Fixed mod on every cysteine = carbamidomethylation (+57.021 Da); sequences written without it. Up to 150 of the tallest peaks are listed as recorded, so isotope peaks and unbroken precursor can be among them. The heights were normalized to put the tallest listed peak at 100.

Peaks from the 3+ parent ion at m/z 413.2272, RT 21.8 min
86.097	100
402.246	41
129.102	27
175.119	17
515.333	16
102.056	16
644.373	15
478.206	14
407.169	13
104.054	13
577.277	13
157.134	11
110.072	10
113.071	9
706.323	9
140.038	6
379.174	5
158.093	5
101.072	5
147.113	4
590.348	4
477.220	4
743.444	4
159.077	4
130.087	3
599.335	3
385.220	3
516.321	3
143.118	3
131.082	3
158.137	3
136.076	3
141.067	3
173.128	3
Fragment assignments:
imm. L/I	86.097
a1	101.072
imm. E	102.056
imm. H	110.072
int(SA-CO)	131.082
int(SA-H2O)	141.067
y1-NH3	158.093
int(SA)	159.077
y1	175.119
y4-NH3	385.220
y4	402.246
b4-NH3	407.169
b5-H2O	477.220
b5-NH3	478.206
y5	515.333
b6-NH3	577.277
y6	644.373
b7-NH3	706.323
y7	743.444
Top hit: QSAHAVEIGGIR, good
PTMs: none | Precursor mass error: +1.8 ppm | Share of listed intensity explained: 74% | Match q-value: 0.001 | Observed mass: 1236.660 Da

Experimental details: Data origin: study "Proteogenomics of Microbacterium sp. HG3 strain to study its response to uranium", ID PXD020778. Species: Microbacterium sp. Sample details: strain: HG3. Digestion was done with trypsin. Spectrometer: Q Exactive HF.